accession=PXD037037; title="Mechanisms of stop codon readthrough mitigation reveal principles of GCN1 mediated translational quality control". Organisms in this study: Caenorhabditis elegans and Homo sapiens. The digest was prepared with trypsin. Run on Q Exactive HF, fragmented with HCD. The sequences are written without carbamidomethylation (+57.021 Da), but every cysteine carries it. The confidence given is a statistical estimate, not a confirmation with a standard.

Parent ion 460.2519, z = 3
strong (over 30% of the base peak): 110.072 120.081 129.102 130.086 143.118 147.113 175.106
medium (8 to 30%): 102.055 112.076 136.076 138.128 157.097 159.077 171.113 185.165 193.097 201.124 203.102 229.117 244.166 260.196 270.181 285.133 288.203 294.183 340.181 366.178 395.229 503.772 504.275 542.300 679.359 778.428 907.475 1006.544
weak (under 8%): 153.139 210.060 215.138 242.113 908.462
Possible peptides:
1. TTGIVEVHFTFK | high
Molecular formula: C65H99N15O18
Calculated monoisotopic mass: 1377.7293 Da
Mass error: +3.3 ppm
Share of listed intensity explained: 78%
Protein match: Guanine nucleotide-binding protein G(o) subunit alpha (goa-1, P51875)
Assigned peaks: 147.113 [y1], 294.183 [y2], 395.229 [y3], 542.300 [y4], 679.359 [y5], 340.181 [y5++], 778.428 [y6], 907.475 [y7], 1006.544 [y8], 503.772 [y8++], 203.102 [b2], 129.102 [y1-H2O], 130.086 [y1-NH3], 242.113 [b3-H2O], 175.106 [a2], 143.118 [GI-CO internal], 159.077 [TG internal], 171.113 [GI internal], 201.124 [VE-CO internal], 229.117 [VE internal], 270.181 [GIV internal], 366.178 [EVH internal], 102.055 [Imm-E], 110.072 [Imm-H], 120.081 [Imm-F], 504.275 [y8++ isotope]